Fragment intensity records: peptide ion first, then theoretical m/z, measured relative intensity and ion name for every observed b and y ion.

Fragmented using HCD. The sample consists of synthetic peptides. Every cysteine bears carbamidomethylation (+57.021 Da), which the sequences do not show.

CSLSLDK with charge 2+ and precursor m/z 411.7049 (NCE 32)
147.113	46	y1
248.070	28	b2
262.140	86	y2
361.154	9	b3
375.224	31	y3
448.186	4	b4
462.256	100	y4
575.340	49	y5
662.372	50	y6

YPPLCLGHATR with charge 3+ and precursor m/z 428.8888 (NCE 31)
175.119	6	y1
242.635	7	y4 2+
261.123	11	b2
271.146	3	y5 2+
276.167	5	y2
327.688	2	y6 2+
347.204	19	y3
407.703	20	y7 2+
464.245	23	y8 2+
484.263	16	y4
512.771	100	y9 2+
541.284	43	y5
561.298	24	y10 2+
654.368	32	y6
814.399	74	y7
927.483	23	y8
1024.536	4	y9

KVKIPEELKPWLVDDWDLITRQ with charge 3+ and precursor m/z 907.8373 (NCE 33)
147.076	21	y1
228.171	69	b2
303.178	10	y2
356.266	48	b3
404.225	34	y3
469.350	100	b4
517.309	28	y4
533.337	7	b9 2+
581.863	3	b10 2+
630.393	72	y5
674.903	10	b11 2+
731.445	10	b12 2+
745.420	31	y6
780.979	7	b13 2+
824.488	10	b7
828.923	28	y13 2+
838.493	14	b14 2+
892.970	14	y14 2+
931.500	52	y7
937.572	24	b8
949.512	3	y15 2+
1014.033	3	y16 2+
1046.526	41	y8
1065.667	21	b9
1127.081	86	y18 2+
1161.553	48	y9
1183.623	10	y19 2+
1247.671	10	y20 2+
1260.622	38	y10
1373.706	14	y11